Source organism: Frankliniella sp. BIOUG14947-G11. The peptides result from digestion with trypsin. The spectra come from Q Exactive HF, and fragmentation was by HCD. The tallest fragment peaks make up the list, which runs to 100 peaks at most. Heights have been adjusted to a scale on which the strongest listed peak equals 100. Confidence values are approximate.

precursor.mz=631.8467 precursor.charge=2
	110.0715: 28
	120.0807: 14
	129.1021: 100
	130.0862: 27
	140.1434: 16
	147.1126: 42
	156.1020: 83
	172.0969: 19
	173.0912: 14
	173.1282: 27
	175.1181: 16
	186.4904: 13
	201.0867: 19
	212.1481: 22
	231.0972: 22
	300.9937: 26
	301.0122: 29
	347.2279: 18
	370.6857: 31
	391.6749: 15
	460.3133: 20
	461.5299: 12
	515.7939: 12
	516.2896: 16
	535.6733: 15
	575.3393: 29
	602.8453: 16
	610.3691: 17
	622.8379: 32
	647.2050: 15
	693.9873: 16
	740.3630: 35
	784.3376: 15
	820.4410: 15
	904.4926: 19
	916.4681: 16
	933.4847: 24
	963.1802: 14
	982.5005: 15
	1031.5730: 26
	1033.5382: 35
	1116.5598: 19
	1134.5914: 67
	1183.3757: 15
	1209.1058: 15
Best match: KTETLDDLK(+72.02)K
Confidence: highly likely
Mods: lactylation on K9
Elemental formula: C54H95N13O21
Matched intensity: 36%
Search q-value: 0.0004
Observed mass: 1261.679 Da
Order not shown by the fragments: T4-D6
Ion assignments:
ion	m/z
y1-H2O	129.1021
y1-NH3	130.0862
y1	147.1126
y2	347.2279
y3	460.3133
y4	575.3393
prec-H2O(2+)	622.8379
y7	904.4926
b8	916.4681
y8	1033.5382
y9	1134.5914